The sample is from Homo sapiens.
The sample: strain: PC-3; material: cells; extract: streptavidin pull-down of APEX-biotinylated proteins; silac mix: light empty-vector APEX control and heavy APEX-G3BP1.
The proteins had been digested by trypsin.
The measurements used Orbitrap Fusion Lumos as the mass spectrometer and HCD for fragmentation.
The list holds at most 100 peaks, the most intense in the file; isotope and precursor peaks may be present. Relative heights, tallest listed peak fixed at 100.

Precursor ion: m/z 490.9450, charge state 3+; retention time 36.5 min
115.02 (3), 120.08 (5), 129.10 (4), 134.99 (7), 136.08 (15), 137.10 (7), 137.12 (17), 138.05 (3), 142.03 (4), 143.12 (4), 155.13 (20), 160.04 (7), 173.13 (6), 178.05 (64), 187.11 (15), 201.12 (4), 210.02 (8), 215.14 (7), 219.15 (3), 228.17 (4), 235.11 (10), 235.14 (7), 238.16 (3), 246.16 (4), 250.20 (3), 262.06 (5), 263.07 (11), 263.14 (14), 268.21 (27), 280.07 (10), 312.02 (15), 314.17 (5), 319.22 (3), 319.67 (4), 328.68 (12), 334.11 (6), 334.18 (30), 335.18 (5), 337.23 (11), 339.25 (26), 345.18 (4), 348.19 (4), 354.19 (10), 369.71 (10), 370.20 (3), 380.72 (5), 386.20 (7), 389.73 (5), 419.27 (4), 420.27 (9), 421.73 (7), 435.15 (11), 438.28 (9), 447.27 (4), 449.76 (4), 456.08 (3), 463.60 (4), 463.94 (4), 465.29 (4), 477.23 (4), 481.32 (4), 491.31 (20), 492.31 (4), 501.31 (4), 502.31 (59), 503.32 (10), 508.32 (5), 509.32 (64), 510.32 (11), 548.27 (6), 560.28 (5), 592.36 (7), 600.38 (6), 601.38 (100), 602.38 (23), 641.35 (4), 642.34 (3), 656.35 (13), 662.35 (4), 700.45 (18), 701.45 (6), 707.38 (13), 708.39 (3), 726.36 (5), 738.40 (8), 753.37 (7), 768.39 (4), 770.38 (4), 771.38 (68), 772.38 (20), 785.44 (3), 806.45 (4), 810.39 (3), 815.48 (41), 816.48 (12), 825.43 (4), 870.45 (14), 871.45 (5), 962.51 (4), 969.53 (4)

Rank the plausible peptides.
K[+8.0142]TVTAM[+15.9949]DVVYALK[+8.0142]
Probability correct: 0.99

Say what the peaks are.
601.38 -> y5 | 771.38 -> b7 | 509.32 -> b5 | 502.31 -> y4 | 815.48 -> y7 | 334.18 -> VYA internal | 268.21 -> y2 | 339.25 -> y3 | 602.38 -> y5 iso1 | 155.13 -> y1 | 772.38 -> b7 iso1 | 700.45 -> y6 | 137.12 -> y1-H2O | 136.08 -> imm Y | 870.45 -> b8 | 263.14 -> VY internal | 656.35 -> b6 | 707.38 -> b7-CH4SO | 328.68 -> b6^2 | 816.48 -> y7 iso1 | 337.23 -> b3 | 435.15 -> TAM[+15.9949]D internal | 263.07 -> M[+15.9949]D internal | 510.32 -> b5 iso1 | 235.11 -> YA internal | 503.32 -> y4 iso1 | 438.28 -> b4 | 420.27 -> b4-H2O | 592.36 -> b6-CH4SO | 753.37 -> b7-H2O | 235.14 -> VY-CO internal | 386.20 -> b7^2 | 334.11 -> AM[+15.9949]D internal | 173.13 -> TV-CO internal | 701.45 -> y6 iso1 | 871.45 -> b8 iso1 | 314.17 -> DVV internal | 335.18 -> VYA internal iso1 | 477.23 -> DVVY internal | 246.16 -> b5-H2O^2 | 806.45 -> b8-CH4SO | 201.12 -> TV internal | 962.51 -> y8 | 481.32 -> a5 | 319.67 -> b6-H2O^2 | 348.19 -> YAL internal | 319.22 -> b3-H2O | 708.39 -> b7-CH4SO iso1 | 238.16 -> b2 | 250.20 -> y2-H2O

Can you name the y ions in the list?
y1, y2, y3, y4, y5, y6, y7 and y8.